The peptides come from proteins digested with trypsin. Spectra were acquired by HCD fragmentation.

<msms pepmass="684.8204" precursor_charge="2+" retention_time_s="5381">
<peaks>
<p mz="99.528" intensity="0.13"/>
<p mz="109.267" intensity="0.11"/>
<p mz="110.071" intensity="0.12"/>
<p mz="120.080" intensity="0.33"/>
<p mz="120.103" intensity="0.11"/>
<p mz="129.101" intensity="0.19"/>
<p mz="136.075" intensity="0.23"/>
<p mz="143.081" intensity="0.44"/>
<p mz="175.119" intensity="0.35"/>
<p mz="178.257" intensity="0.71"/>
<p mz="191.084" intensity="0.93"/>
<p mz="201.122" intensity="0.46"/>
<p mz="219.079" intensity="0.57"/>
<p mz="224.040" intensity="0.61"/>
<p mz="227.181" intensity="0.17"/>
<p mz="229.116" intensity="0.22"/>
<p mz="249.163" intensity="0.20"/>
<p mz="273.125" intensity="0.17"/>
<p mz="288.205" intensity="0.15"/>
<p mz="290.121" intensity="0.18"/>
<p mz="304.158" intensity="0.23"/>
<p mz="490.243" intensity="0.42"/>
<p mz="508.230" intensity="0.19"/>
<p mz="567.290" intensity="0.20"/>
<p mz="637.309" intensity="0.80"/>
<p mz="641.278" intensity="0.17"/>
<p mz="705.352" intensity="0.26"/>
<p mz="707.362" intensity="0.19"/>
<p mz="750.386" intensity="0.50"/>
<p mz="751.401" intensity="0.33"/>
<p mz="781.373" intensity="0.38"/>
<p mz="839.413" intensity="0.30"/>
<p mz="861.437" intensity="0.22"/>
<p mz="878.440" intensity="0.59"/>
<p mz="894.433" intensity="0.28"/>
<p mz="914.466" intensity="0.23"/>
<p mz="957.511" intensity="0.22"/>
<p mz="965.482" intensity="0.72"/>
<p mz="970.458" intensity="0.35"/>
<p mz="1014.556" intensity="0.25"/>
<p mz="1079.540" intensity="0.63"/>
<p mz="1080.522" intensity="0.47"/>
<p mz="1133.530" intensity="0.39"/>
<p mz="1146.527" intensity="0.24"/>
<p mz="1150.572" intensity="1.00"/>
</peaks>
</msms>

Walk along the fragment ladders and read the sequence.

A precursor at m/z 684.8204 with charge 2+ means a neutral mass of 1367.626 Da.

For the y series, read from the C-terminus and start from water plus a proton (19.018):
y1 175.119: +156.101 = R
y2 304.158: +129.039 = E
y3 490.243: +186.085 = W
y4 637.309: +147.066 = F
y5 750.386: +113.077 = L/I
y6 878.440: +128.054 = Q
y7 965.482: +87.042 = S
y8 1079.540: +114.058 = N
y9 1150.572: +71.032 = A
MH+ - last y ion: 218.06 = possibly A + M(+15.99), or M + S

b ions in order from the N-terminus, measured from a proton (1.007):
b2 219.079: +218.072 = possibly A + M(+15.99), or M + S
b3 290.121: +71.042 = A

These singly charged ions give only part of the sequence: (218.072 Da)ANSQLFWER. I and L are not distinguished.

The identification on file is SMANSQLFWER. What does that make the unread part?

The gap of 218.072 is SM, calculated 218.073.
Its calculated mass is 1367.629 Da, and the precursor gives 1367.626.

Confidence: firm, 99%
Matched peaks:
- Imm-F, 120.080
- y_1, 175.119
- a_2, 191.084
- b_2, 219.079
- b_3, 290.121
- y_2, 304.158
- y_3, 490.243
- y_4, 637.309
- y_5, 750.386
- y_6-17, 861.437
- y_6, 878.440
- y_7, 965.482
- y_8, 1079.540
- y_9-17, 1133.530
- y_9, 1150.572